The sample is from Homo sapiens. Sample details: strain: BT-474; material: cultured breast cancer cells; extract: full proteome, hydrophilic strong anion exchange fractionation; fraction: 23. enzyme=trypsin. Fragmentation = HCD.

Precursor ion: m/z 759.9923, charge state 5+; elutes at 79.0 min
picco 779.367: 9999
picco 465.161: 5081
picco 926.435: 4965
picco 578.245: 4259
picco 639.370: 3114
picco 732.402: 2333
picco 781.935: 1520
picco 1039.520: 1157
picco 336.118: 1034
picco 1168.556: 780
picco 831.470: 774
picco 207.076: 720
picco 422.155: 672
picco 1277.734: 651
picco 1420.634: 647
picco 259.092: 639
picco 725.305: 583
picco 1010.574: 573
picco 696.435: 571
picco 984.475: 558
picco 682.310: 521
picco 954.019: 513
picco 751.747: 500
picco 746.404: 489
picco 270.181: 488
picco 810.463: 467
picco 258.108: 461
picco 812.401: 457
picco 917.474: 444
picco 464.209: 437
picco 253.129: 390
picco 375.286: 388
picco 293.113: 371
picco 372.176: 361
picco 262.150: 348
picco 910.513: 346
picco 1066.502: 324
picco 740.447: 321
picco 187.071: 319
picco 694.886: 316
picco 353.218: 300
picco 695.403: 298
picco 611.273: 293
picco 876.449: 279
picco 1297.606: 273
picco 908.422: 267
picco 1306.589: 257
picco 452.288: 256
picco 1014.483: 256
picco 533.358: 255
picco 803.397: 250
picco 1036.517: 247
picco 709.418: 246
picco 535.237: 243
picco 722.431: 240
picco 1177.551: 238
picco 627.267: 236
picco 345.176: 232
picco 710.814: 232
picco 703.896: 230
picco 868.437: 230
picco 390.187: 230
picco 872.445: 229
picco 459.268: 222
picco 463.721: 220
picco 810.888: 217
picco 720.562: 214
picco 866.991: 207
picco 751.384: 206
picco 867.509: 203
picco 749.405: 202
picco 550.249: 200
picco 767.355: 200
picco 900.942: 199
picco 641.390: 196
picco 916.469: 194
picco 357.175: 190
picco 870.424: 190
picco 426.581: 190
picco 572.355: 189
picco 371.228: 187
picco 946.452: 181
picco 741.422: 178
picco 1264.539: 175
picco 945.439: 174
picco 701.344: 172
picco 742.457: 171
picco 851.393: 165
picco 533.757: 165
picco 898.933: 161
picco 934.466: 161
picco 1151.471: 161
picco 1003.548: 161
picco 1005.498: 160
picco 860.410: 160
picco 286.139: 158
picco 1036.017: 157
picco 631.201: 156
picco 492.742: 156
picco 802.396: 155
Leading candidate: [Carbamyl]-ILTVEDHYYEGGIGEAVSSAVVGEPGITVTHLAVNR
Est. probability: 99%
Alternatives: n/a
Formula: C167H263N45O56
Theoretical neutral mass: 3794.9115 Da
Precursor mass error: +3.6 ppm
Backbone bonds with an ion: 23 of 35
From protein: Transketolase (TKT, P29401)
Taxon: Homo sapiens
Precursor neutral mass: 3794.925 Da
Fragment ions:
  258.108 int(GEA)
  270.181 b2
  286.139 int(VGE)
  345.176 int(AVSS)
  353.218 b3-H2O
  357.175 int(EGGI)
  371.228 b3
  426.581 y12+++
  452.288 b4-H2O
  459.268 y4
  572.355 y5
  639.370 y12++
  682.310 b11++
  694.886 y13-H2O++
  703.896 y13++
  709.418 y6
  710.814 b12++
  732.402 y14++
  767.355 b13++
  781.935 y15++
  810.463 y7
  831.470 y16++
  851.393 b15-H2O++
  860.410 b15++
  866.991 y17++
  910.513 y18++
  945.439 b17++
  954.019 y19++
  1003.548 y20++
  1010.574 y9
  1014.483 b8
  1177.551 b9
  1277.734 y12
  1306.589 b10
  1420.634 b12